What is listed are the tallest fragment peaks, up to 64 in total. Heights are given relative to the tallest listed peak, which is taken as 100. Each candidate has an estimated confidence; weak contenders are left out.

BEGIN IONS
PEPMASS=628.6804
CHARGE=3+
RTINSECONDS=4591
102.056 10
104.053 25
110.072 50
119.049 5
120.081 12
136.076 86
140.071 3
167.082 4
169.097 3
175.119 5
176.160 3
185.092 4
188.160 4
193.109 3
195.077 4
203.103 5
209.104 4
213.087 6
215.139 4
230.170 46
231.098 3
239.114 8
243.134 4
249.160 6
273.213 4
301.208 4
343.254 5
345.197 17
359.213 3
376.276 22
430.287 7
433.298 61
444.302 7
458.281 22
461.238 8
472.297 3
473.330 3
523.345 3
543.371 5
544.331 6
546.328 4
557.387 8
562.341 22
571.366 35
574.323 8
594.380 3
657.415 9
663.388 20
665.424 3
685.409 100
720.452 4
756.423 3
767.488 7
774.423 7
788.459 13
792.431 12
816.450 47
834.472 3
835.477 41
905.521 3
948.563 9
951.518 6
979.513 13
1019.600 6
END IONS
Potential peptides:
1. (tmt)-DLLNMYIETEGK(tmt), probability 0.99
Modified residues: a TMT 6/10/11-plex tag on the N-terminus and a TMT 6/10/11-plex tag on K12 | Elemental formula: C78[13C]8H140N16[15N]2O26S | Error: +4.1 ppm | Matched intensity: 71% | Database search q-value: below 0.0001 | Measured neutral mass: 1883.019 Da | Order taken from the database: none
Fragment annotation:
376.276 → y_1
433.298 → y_2
562.341 → y_3
663.388 → y_4
792.431 → y_5
905.521 → y_6
345.197 → b_1
458.281 → b_2
571.366 → b_3
685.409 → b_4
816.450 → b_5
979.513 → b_6
544.331 → y_3-H2O
774.423 → y_5-H2O
430.287 → a_2
543.371 → a_3
657.415 → a_4
788.459 → a_5
951.518 → a_6
203.103 → int. ET-CO
213.087 → int. ET-H2O
215.139 → int. IE-CO
231.098 → int. ET
243.134 → int. IE
102.056 → imm E
104.053 → imm M
136.076 → imm Y
230.170 → whole tag

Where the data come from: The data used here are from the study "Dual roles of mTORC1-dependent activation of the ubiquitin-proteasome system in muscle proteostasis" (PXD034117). The sample is from Mus musculus. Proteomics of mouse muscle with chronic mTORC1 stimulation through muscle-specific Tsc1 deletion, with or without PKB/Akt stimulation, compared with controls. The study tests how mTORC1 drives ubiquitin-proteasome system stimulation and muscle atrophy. The sample: material: skeletal muscle. The enzyme used for digestion was trypsin. The instrument in this experiment was Q Exactive HF.